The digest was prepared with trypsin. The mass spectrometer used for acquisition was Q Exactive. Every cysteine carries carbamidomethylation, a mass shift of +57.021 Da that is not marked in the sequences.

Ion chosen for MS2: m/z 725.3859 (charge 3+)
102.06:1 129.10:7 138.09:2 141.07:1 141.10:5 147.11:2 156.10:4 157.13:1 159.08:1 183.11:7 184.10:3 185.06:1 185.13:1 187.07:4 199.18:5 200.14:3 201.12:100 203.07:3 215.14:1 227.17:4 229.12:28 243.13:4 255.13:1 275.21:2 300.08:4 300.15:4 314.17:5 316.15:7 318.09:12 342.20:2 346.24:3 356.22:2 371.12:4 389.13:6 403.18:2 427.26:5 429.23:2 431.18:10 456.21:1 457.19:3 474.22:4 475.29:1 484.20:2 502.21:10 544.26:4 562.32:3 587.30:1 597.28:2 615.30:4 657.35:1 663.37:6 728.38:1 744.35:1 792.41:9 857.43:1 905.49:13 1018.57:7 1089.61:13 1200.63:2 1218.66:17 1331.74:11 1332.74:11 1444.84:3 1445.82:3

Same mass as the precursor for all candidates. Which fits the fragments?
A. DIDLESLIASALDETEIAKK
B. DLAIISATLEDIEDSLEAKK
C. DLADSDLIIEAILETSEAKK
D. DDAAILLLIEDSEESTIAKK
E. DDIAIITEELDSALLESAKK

The answer is C, DLADSDLIIEAILETSEAKK. Matches among the b and y ions: 4 for A, 6 for B, 16 for C, 4 for D and 4 for E.

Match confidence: confident, 98%
Assigned peaks:
102.06: immonium E
129.10: y1-H2O
147.11: y1
157.13: int. LA-CO
159.08: int. AD-CO
185.06: int. DS-H2O
185.13: int. LA
187.07: int. AD
199.18: int. LI-CO
200.14: int. AK
201.12: a2
203.07: int. DS
215.14: int. IE-CO
227.17: int. LI
229.12: b2
243.13: int. IE
275.21: y2
300.08: int. DSD-H2O
300.15: b3
314.17: int. IEA
316.15: int. SDL
318.09: int. DSD
342.20: int. DLI
346.24: y3
356.22: int. IIE
389.13: int. ADSD
427.26: int. IIEA
429.23: int. SDLI
431.18: int. DSDL
474.22: a5
475.29: y4
484.20: b5-H2O
502.21: b5
562.32: y5
663.37: y6
792.41: y7
905.49: y8
1018.57: y9
1089.61: y10
1200.63: y11-H2O
1218.66: y11
1331.74: y12
1444.84: y13